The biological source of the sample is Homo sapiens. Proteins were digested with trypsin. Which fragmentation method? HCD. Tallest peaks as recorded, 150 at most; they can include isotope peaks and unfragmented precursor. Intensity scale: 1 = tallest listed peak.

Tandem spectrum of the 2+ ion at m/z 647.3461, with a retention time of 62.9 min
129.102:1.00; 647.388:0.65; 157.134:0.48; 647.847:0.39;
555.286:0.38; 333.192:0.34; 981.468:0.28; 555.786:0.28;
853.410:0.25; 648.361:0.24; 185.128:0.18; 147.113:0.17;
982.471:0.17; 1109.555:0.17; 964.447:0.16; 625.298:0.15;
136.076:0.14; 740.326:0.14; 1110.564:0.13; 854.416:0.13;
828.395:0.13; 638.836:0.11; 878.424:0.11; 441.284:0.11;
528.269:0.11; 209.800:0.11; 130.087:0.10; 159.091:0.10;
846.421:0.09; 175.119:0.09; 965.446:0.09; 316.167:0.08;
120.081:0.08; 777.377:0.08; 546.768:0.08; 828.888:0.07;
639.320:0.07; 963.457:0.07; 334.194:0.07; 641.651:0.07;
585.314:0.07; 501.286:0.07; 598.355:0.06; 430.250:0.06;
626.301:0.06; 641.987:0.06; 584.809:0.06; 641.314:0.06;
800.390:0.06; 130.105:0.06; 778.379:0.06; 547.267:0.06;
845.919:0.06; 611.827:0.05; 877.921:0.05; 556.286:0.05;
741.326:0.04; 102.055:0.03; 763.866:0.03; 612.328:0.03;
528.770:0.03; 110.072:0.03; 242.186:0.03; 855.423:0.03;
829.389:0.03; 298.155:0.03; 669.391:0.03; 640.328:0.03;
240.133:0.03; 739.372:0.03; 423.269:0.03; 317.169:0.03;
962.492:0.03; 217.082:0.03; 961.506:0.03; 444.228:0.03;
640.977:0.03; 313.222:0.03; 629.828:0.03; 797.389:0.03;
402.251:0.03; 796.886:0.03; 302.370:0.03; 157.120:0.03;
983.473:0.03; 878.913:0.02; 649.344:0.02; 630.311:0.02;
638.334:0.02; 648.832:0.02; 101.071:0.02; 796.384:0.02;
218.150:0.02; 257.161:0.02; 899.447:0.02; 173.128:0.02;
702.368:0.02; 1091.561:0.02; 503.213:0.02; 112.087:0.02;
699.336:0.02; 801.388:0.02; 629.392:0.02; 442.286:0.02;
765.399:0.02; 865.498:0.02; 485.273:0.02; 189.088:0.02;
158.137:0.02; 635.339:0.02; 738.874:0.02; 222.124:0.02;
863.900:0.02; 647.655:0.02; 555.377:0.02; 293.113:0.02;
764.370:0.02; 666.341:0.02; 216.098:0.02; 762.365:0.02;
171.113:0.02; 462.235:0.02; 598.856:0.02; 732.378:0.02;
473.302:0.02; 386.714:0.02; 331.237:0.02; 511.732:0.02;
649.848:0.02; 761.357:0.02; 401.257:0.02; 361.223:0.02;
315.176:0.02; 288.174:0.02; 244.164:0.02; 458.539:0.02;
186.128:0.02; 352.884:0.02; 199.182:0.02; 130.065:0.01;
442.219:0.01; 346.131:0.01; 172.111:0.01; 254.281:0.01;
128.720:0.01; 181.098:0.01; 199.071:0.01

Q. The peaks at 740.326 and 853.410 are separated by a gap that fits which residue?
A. Difference 113.084, in line with leucine or isoleucine (L/I) (residue mass 113.084).

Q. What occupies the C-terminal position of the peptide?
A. Lysine, written K.

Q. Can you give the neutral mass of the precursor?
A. Neutral mass = 2 × (m/z − 1.00728) = 1292.678 Da.

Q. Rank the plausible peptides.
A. AIKQLDYEWK (confident)

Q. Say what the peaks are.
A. 101.071 -> imm. Q; 102.055 -> imm. E; 129.102 -> y1-18; 130.087 -> y1-17; 130.105 -> y1-18 isotope; 136.076 -> imm. Y; 147.113 -> y1; 157.134 -> a2; 158.137 -> a2 isotope; 159.091 -> imm. W; 185.128 -> b2; 242.186 -> internal IK; 257.161 -> internal KQ; 293.113 -> internal YE; 313.222 -> b3; 316.167 -> y2-17; 317.169 -> y2-17 isotope; 333.192 -> y2; 334.194 -> y2 isotope; 423.269 -> b4-18; 441.284 -> b4; 442.286 -> b4 isotope; 444.228 -> y3-18; 462.235 -> y3; 485.273 -> internal KQLD; 546.768 -> y8-17(2+); 547.267 -> y8-17(2+) isotope; 555.286 -> y8(2+); 555.786 -> y8(2+) isotope; 556.286 -> y8(2+) 2nd isotope; 611.827 -> y9(2+); 612.328 -> y9(2+) isotope; 625.298 -> y4; 626.301 -> y4 isotope; 638.836 -> precursor-17(2+); 669.391 -> b6; 740.326 -> y5; 741.326 -> y5 isotope; 853.410 -> y6; 854.416 -> y6 isotope; 855.423 -> y6 2nd isotope; 961.506 -> b8; 963.457 -> y7-18; 964.447 -> y7-17; 965.446 -> y7-17 isotope; 981.468 -> y7; 982.471 -> y7 isotope; 983.473 -> y7 2nd isotope; 1091.561 -> y8-18; 1109.555 -> y8; 1110.564 -> y8 isotope

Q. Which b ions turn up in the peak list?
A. b2, b3, b4, b6 and b8.

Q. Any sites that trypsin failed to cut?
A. Cleavage was missed after K3, for a total of 1.

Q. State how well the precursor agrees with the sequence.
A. +0.9 ppm, based on a calculated m/z of 647.3455.